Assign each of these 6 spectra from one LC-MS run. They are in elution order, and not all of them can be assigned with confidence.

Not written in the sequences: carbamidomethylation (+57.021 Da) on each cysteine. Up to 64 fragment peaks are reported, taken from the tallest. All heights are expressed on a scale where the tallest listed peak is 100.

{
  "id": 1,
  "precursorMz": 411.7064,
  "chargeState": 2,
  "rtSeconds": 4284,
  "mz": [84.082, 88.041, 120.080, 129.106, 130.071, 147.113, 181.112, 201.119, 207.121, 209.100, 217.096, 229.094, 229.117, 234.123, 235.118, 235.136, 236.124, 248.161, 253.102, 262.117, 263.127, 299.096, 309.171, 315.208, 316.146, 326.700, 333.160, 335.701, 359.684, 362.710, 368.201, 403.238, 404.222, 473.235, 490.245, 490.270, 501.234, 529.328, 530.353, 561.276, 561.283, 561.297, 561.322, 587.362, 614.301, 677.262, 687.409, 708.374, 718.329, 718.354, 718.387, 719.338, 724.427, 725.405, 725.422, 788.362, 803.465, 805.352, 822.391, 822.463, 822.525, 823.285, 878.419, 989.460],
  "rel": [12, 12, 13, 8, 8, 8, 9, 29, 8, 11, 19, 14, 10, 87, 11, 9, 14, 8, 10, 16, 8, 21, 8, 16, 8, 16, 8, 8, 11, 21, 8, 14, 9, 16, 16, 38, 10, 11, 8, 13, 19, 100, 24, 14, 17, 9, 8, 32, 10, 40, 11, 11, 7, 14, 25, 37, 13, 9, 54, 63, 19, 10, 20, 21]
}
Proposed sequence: NFANQTK
Confidence: 85%
Molecular formula: C35H55N11O12 | Calculated monoisotopic mass: 821.4032 Da | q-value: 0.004
Peak annotations: 84.082 Imm-K-NH3 | 120.080 Imm-F | 147.113 y1 | 234.123 a2 | 248.161 y2 | 262.117 b2 | 333.160 b3 | 473.235 y4-NH3 | 490.270 y4 | 561.297 y5 | 708.374 y6

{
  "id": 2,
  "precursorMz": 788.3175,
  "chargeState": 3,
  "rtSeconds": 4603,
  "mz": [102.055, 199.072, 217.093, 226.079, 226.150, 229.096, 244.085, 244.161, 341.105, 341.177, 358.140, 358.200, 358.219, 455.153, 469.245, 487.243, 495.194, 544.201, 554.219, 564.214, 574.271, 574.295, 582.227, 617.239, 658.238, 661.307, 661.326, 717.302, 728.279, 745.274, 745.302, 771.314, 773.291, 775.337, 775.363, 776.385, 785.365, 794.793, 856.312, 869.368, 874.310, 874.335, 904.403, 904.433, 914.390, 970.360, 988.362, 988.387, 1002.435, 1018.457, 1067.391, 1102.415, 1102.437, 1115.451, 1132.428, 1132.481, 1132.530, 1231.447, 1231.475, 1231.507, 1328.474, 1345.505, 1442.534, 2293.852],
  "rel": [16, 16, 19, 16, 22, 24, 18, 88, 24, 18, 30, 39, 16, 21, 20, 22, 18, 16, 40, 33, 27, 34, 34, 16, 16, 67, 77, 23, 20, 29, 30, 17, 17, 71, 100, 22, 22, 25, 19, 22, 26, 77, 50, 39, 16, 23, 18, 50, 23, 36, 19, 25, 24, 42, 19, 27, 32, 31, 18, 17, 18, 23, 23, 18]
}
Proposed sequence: TDNNHYENNENNENSSENPK
Confidence: 99%
Molecular formula: C92H135N31O43 | Calculated monoisotopic mass: 2361.9330 Da | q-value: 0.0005 | Species: Helicobacter pylori
Peak annotations: 102.055 Imm-E | 199.072 b2-H2O | 229.096 int(NN) | 244.161 y2 | 341.177 y3-NH3 | 469.245 y4-H2O | 487.243 y4 | 564.214 b5-H2O | 582.227 b5 | 661.307 y6 | 745.302 b6 | 775.363 y7 | 794.793 b13²⁺ | 856.312 b7-H2O | 874.335 b7 | 904.403 y8 | 970.360 b8-H2O | 988.387 b8 | 1018.457 y9 | 1102.415 b9 | 1115.451 y10-NH3 | 1132.481 y10 | 1231.475 b10 | 1328.474 b11-NH3 | 1345.505 b11 | 1442.534 b12-NH3

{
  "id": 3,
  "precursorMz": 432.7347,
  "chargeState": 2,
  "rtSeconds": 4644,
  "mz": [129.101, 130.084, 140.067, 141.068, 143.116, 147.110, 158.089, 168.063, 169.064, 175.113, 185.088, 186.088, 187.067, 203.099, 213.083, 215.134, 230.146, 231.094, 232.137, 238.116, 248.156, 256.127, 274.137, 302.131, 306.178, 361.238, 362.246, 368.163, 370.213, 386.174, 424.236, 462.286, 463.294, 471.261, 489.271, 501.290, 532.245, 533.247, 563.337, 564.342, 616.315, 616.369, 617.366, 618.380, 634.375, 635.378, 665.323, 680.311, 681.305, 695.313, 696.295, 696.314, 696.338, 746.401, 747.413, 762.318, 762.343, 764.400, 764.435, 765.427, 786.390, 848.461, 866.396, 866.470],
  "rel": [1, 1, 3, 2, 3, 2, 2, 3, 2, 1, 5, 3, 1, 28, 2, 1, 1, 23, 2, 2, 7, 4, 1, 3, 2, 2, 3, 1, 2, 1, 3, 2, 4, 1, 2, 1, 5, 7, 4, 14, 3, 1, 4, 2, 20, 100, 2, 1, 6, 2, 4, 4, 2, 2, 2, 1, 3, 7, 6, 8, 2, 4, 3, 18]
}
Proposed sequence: TEATTLTK
Confidence: 50%
Alternatives: TEATTITK (confidence 50%)
Mass alone cannot separate the I and L versions.
Peak annotations under the best match: 129.101 y1-H2O | 130.084 y1-NH3 | 147.110 y1 | 203.099 a2 | 213.083 b2-H2O | 230.146 y2-H2O | 231.094 b2 | 248.156 y2 | 274.137 a3 | 302.131 b3 | 361.238 y3 | 462.286 y4 | 563.337 y5 | 616.369 y6-H2O | 634.375 y6

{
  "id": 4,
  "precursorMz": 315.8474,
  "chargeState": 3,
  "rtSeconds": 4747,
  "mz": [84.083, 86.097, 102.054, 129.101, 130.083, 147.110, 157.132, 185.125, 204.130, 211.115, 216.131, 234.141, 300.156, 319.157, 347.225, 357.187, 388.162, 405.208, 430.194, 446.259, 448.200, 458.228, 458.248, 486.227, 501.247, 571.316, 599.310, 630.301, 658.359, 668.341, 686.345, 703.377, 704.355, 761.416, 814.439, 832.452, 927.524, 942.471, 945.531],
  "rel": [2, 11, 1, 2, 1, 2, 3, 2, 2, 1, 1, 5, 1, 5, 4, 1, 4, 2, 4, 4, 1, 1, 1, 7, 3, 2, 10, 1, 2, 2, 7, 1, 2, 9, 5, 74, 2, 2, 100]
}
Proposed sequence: LAREELSK
Confidence: 99%
Molecular formula: C40H72N12O14 | Calculated monoisotopic mass: 944.5291 Da | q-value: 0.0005
Peak annotations: 86.097 Imm-L/I | 102.054 Imm-E | 129.101 y1-H2O | 130.083 y1-NH3 | 147.110 y1 | 157.132 a2 | 185.125 b2 | 216.131 y2-H2O | 234.141 y2 | 300.156 b5²⁺ | 347.225 y3 | 458.248 y4-H2O | 486.227 int(AREE) | 599.310 b5 | 761.416 y6 | 814.439 y7-H2O | 832.452 y7

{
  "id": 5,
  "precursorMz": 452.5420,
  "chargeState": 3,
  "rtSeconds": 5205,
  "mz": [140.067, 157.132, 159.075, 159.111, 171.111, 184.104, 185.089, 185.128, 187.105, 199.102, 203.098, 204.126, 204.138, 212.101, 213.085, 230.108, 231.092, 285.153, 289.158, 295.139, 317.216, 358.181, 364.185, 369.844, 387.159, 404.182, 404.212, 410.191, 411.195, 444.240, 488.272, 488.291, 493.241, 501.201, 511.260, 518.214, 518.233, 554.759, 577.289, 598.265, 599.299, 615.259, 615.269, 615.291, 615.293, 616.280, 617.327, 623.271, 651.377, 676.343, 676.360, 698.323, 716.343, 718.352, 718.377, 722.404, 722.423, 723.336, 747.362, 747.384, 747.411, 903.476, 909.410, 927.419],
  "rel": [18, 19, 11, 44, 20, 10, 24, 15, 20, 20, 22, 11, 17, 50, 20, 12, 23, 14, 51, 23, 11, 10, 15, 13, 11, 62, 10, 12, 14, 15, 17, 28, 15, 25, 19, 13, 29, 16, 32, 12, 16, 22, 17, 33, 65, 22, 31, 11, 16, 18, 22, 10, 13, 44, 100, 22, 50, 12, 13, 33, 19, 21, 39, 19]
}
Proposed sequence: ETPTPNTPNDGGR
Confidence: 99%
Molecular formula: C54H86N18O23 | Calculated monoisotopic mass: 1354.6113 Da | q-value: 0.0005
Peak annotations: 213.085 b2-H2O | 289.158 y3 | 387.159 y4-NH3 | 404.182 y4 | 411.195 b4-H2O | 501.201 y5-NH3 | 518.233 y5 | 554.759 y11-NH3²⁺ | 598.265 y6-NH3 | 615.291 y6 | 623.271 b6-NH3 | 698.323 y7-H2O | 716.343 y7 | 723.336 b7-H2O | 909.410 y9-H2O | 927.419 y9

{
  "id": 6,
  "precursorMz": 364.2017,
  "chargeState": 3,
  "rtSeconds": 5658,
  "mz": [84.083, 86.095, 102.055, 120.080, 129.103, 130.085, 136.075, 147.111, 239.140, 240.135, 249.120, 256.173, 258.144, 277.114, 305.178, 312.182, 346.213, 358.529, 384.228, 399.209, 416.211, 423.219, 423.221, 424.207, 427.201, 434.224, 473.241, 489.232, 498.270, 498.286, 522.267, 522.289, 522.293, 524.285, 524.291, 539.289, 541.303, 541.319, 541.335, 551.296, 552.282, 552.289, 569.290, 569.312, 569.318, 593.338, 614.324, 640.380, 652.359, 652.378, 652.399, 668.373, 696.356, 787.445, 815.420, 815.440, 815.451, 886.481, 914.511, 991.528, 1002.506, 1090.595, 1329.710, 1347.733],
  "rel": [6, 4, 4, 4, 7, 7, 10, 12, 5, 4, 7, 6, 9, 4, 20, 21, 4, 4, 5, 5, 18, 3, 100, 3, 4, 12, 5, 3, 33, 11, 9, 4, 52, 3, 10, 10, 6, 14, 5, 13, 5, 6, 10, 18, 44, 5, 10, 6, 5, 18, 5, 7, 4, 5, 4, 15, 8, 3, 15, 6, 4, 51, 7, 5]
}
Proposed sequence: VRQNAVFEK
Confidence: 99%
Molecular formula: C48H79N15O14 | Calculated monoisotopic mass: 1089.5931 Da | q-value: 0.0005 | Species: Helicobacter pylori
Peak annotations: 102.055 Imm-E | 120.080 b2-NH3²⁺ | 129.103 y1-H2O | 130.085 y1-NH3 | 147.111 y1 | 256.173 b2 | 258.144 y2-H2O | 358.529 p-NH3³⁺ | 384.228 b3 | 399.209 int(RQN) | 423.221 y3 | 498.286 b4 | 522.293 y4 | 541.319 a5 | 551.296 b5-H2O | 552.289 b5-NH3 | 569.318 b5 | 593.338 y5 | 668.373 b6 | 815.451 b7 | 991.528 y8 | 1090.595 p

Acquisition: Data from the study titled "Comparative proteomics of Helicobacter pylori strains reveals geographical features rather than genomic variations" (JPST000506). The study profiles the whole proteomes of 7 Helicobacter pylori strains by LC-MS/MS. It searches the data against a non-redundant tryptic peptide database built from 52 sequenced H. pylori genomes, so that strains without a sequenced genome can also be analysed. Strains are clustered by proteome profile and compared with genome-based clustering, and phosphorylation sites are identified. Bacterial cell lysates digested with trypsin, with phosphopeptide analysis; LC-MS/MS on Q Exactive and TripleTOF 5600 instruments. Recorded for this sample: organism: Helicobacter pylori. Enzyme used for proteolysis: trypsin.